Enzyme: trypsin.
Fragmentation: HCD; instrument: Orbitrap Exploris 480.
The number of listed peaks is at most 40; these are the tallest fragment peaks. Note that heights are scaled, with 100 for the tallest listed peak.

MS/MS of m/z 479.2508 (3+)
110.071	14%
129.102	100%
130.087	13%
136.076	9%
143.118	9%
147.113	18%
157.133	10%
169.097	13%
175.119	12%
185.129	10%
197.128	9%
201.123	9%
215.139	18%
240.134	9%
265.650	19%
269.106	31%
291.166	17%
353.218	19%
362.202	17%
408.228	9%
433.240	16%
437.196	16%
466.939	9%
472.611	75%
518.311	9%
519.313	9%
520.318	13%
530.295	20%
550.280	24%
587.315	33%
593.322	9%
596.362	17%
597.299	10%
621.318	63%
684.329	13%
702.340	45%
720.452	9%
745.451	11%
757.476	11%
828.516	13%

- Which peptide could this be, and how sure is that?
  MHPAIAIDGPAASGK
ID confidence: near certain, 99%
Close rivals: none found

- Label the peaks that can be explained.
  147.11 y(1) | 291.17 y(3) | 362.20 y(4) | 433.24 y(5) | 530.30 y(6) | 265.65 y(6)++ | 587.32 y(7) | 702.34 y(8) | 269.11 b(2) | 437.20 b(4) | 550.28 b(5) | 621.32 b(6) | 129.10 y(1)-H2O | 130.09 y(1)-NH3 | 684.33 y(8)-H2O | 593.32 a(6) | 157.13 internal AI-CO | 169.10 internal PA | 185.13 internal AI | 240.13 internal PAA | 353.22 internal PAIA | 110.07 Imm-H

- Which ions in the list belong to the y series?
  y1, y3, y4, y5, y6, y7 and y8.

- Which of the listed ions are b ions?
  b2, b4, b5 and b6.